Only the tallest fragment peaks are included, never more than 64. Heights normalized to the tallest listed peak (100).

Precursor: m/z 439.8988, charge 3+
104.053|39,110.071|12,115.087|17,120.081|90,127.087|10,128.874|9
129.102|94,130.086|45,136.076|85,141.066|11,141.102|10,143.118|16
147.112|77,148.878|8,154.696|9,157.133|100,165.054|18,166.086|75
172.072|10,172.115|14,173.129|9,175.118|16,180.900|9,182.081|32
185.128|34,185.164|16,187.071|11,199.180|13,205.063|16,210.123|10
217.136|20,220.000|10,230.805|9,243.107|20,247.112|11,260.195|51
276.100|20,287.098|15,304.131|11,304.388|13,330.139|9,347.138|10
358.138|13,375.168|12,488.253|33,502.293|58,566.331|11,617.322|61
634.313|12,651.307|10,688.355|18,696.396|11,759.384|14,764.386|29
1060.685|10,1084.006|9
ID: AIVM(ox)GAAADGNALK (99%)
Elemental formula: C55H96N16O19S
Theoretical neutral mass: 1316.6758 Da
Intensity explained: 51%
Backbone bonds with an ion: 8 of 13
Neutral mass: 1316.675 Da
Fragment matches: 104.053 -> immonium M | 129.102 -> y1-H2O | 130.086 -> y1-NH3 | 147.112 -> y1 | 157.133 -> a2 | 185.128 -> b2 | 243.107 -> GNA internal | 260.195 -> y2 | 276.100 -> M(ox)GA internal | 287.098 -> DGN internal | 304.131 -> VM(ox)G internal | 347.138 -> M(ox)GAA internal | 375.168 -> VM(ox)GA internal | 488.253 -> b5 | 502.293 -> y5 | 566.331 -> b7-CH4SO | 617.322 -> y6 | 688.355 -> y7 | 759.384 -> y8

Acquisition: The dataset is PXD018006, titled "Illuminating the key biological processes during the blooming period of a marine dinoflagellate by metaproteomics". Species of origin: Prorocentrum donghaiense. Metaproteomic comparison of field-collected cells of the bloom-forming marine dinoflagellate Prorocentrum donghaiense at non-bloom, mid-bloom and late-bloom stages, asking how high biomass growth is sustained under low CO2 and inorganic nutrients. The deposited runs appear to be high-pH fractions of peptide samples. The protease used was trypsin. Instrument = Q Exactive HF; fragmentation = HCD.